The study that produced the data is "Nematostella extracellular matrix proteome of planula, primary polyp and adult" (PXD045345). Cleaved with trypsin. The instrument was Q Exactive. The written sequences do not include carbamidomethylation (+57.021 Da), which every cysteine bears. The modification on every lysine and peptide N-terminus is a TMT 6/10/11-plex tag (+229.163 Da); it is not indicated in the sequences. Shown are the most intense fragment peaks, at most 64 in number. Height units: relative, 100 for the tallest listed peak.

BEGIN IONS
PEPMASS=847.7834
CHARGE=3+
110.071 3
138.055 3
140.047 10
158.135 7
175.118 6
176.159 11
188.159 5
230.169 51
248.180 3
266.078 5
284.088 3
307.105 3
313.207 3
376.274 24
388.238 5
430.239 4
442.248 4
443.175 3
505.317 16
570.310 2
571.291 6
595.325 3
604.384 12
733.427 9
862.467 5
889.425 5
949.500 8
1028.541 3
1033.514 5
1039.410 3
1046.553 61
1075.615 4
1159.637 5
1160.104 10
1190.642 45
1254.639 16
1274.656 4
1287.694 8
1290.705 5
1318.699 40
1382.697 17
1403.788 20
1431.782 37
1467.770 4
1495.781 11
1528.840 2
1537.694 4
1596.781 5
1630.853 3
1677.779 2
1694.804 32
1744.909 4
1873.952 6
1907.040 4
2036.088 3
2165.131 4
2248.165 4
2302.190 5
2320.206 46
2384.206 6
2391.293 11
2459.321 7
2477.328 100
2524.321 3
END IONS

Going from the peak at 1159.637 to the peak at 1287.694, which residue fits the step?
A gap of 128.057 fits glutamine (Q), residue mass 128.059.

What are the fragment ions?
y1+ at 376.274; y2+ at 505.317; y3+ at 604.384; y4+ at 733.427; y5+ at 862.467; y6+ at 949.500; y7+ at 1046.553; y8+ at 1159.637; y9+ at 1287.694; y12+ at 1907.040; y13+ at 2036.088; y14+ at 2165.131; b5++ at 570.310; b6+ at 1254.639; b7+ at 1382.697; b8+ at 1495.781; y7-H2O+ at 1028.541; b2-CH4SO+ at 442.248; b3-CH4SO+ at 571.291; b5-CH4SO+ at 1075.615; b6-CH4SO+ at 1190.642; b7-CH4SO+ at 1318.699; b8-CH4SO+ at 1431.782; b9-CH4SO+ at 1528.840; b11-CH4SO+ at 1744.909; b12-CH4SO+ at 1873.952; internal PSEE at 443.175; whole tag at 230.169

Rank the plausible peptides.
M[Oxidation]EEFKDQLPSEEVEK, almost certain

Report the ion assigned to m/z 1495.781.
The signal at m/z 1495.781 corresponds to b8+, namely the first 8 residues (MEEFKDQL), charge 1+.

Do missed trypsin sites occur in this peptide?
The chain stayed uncut after K5, which makes 1.

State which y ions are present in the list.
y1, y2, y3, y4, y5, y6, y7, y8, y9, y12, y13 and y14.

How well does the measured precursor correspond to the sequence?
That is an error of -0.2 ppm, since the calculated m/z is 847.7836.